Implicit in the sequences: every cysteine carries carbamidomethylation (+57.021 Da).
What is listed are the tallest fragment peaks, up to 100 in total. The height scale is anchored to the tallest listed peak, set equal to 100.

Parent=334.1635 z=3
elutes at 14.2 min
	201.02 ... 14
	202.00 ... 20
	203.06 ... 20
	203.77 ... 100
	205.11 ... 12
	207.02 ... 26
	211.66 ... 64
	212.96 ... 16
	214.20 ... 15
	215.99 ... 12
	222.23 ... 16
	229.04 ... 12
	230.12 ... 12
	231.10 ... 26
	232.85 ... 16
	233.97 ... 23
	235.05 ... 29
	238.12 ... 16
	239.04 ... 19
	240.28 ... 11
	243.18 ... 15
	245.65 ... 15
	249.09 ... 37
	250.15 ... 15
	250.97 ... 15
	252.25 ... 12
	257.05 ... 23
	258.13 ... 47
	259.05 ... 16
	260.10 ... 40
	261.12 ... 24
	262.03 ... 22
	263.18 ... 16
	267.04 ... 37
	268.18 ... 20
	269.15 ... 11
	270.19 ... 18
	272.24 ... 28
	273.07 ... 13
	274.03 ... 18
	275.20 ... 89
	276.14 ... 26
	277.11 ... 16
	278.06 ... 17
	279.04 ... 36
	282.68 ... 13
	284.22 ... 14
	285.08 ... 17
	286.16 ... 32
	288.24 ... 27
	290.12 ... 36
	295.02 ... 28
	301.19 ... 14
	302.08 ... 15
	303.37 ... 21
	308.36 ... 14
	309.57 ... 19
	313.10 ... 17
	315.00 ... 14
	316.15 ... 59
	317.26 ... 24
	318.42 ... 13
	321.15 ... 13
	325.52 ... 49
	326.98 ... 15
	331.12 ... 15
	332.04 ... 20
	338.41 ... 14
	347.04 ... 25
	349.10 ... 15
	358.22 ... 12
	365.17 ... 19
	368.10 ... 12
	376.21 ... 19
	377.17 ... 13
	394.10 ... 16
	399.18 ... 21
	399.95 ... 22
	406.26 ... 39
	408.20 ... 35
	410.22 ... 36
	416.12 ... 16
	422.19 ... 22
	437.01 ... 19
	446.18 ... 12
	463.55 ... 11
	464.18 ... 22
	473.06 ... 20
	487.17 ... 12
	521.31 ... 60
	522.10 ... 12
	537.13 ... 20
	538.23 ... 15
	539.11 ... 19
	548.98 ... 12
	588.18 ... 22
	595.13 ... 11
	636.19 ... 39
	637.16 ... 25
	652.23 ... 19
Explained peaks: b4^2 232.85, y2 275.20, b5^2 290.12, b3 349.10, y6^2 408.20, y3 422.19, b4 464.18, y5 652.23
Match: GKYDDM[Oxidation]KK
Chance of being right: 85%
Mods: oxidation on M6; Monoisotopic mass: 999.4695 Da; Cleavages seen: 5 of 7; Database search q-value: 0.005; Observed mass: 999.469 Da; Residues whose order the peaks leave open: G1-K2

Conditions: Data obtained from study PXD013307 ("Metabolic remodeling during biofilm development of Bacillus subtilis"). The material is from Bacillus subtilis subsp. subtilis NCIB 3610 = ATCC 6051 = DSM 10. Sample details: strain: NCIB 3610; material: pellicle biofilm cells; time: 32 h. Proteolysis: trypsin. Ion dissociation was performed by HCD. Fragments were measured at unit resolution, so match them within 0.5 m/z.